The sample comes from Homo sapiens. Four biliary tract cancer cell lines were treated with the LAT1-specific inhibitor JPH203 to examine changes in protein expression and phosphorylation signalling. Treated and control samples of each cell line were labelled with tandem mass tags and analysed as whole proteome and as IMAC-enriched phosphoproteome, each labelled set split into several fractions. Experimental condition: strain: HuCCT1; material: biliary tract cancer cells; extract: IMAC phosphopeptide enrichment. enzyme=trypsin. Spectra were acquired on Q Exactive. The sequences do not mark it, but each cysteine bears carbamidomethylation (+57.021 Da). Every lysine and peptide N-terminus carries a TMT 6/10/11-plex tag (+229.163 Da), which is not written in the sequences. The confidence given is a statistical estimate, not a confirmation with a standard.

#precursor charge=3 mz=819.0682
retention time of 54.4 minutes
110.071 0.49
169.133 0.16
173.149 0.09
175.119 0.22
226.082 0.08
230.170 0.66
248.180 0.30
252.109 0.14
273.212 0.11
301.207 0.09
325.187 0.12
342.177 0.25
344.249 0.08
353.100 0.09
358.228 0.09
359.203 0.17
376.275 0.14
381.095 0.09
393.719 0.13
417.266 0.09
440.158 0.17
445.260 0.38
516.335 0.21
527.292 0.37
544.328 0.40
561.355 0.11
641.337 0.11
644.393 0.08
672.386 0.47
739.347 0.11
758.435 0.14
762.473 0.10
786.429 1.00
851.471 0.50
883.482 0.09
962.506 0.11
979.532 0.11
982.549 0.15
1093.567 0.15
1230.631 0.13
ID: AGSVQNPVY[Phospho]HNQPLNPAPSR
Conf.: almost certain
Lower-ranked matches: none close
Modifications: phosphorylation on Y9
Bonds covered: 16 of 19
Species: Homo sapiens
Order not shown by the fragments: P13-L14, P16-A17, P18-S19
Assignments: {"immonium H": 110.07, "y(1)": 175.12, "tag ion": 230.17, "internal HN": 252.11, "a(1)": 273.21, "b(1)": 301.21, "internal PLN": 325.19, "y(3)-NH3": 342.18, "internal Y[Phospho]H-CO": 353.10, "b(2)": 358.23, "y(3)": 359.20, "internal Y[Phospho]H": 381.10, "a(3)": 417.27, "internal PVY[Phospho]": 440.16, "b(3)": 445.26, "a(4)": 516.34, "y(5)": 527.29, "b(4)": 544.33, "y(6)": 641.34, "a(5)": 644.39, "b(5)": 672.39, "a(6)": 758.44, "b(6)": 786.43, "y(8)": 851.47, "b(7)": 883.48, "y(9)-NH3": 962.51, "y(9)": 979.53, "b(8)": 982.55, "y(10)": 1093.57, "y(11)": 1230.63}